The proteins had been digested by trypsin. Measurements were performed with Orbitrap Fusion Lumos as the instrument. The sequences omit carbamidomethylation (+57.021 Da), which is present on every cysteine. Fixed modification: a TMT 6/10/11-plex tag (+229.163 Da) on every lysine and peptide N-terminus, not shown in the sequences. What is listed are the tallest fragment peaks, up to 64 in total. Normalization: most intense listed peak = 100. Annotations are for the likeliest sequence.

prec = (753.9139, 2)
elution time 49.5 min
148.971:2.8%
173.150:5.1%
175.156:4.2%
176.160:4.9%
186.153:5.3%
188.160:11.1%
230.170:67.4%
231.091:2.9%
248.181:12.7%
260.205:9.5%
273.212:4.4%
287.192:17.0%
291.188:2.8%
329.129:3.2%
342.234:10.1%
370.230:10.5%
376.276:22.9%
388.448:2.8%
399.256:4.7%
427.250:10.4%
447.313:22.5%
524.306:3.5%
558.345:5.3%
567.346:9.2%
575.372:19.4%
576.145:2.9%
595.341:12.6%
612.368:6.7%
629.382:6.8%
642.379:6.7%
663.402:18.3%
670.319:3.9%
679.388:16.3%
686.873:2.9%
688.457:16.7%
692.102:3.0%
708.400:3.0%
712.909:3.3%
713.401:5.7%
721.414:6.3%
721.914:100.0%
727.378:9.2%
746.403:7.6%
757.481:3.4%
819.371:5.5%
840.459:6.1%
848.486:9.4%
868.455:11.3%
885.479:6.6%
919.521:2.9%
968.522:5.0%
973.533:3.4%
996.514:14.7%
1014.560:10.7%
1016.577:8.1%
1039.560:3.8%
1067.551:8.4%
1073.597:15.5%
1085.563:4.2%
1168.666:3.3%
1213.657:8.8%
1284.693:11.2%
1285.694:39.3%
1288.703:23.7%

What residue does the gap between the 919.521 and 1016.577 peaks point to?
Between the peaks lies a gap of 97.056, matching proline (P), for which the residue mass is 97.053.

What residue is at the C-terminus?
K, that is, lysine.

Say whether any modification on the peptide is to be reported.
Yes, namely oxidation on M2.

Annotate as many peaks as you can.
230.170  tag ion
287.192  b1
329.129  PAC internal
370.230  b2-CH4SO
376.276  y1
427.250  b3-CH4SO
447.313  y2
524.306  b4-CH4SO
558.345  y3-NH3
575.372  y3
595.341  b5-CH4SO
688.457  y4
721.914  prec-CH4SO++
819.371  b6
848.486  y5
868.455  b7-CH4SO
919.521  y6
996.514  b8-CH4SO
1016.577  y7
1067.551  b9-CH4SO
1073.597  y8

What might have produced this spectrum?
GM(+15.99)GPACLQAK, probability 99%

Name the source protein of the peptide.
Glycine receptor subunit alpha-1 (Glra1, Q64018), residues 376 to 385.

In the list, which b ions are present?
b1 and b6.

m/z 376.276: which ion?
The identity of the m/z 376.276 peak is y1: the last residue (K), charge 1+.